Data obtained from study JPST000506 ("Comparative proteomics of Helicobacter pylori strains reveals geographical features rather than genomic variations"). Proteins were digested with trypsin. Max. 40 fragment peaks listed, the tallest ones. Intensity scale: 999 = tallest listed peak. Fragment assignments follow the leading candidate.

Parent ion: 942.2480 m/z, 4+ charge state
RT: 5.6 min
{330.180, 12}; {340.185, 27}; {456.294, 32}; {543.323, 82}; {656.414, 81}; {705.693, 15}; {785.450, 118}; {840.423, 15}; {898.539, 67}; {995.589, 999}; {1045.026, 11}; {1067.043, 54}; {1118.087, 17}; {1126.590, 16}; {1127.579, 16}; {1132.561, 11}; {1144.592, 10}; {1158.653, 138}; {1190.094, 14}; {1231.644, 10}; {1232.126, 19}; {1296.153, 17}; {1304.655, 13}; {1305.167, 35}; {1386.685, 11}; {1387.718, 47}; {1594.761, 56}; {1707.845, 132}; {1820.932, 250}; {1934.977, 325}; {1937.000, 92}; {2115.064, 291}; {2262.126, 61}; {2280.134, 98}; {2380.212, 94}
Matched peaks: y4 = 456.294; y5 +S = 543.323; y6 +I = 656.414; y7 +E = 785.450; y8 +I = 898.539; y9 +P = 995.589; y10 +Y = 1158.653; b13 = 1594.761; b14 +L = 1707.845; b15 +I = 1820.932; b16 +N = 1934.977; b18^2+ +PT = 1067.043; b19 +F = 2280.134; b20^2+ +V = 1190.094; b22^2+ +TQ = 1304.655; b18-H2O = 2115.064; b19-H2O = 2262.126; b21-H2O^2+ = 1231.644; b21-NH3^2+ = 1232.126; b22-NH3^2+ = 1296.153; internal-PIE = 340.185; b22^2+ isotope = 1305.167
Suggested sequence: [+57.0215]-LLAEAFDHFVEHQLINPTFVTQYPIEISPLAR
Conf.: long shot
Competing matches: LLAEAFDH[+57.0215]FVEHQLINPTFVTQYPIEISPLAR, long shot; LLAEAFDHFVEH[+57.0215]QLINPTFVTQYPIEISPLAR, long shot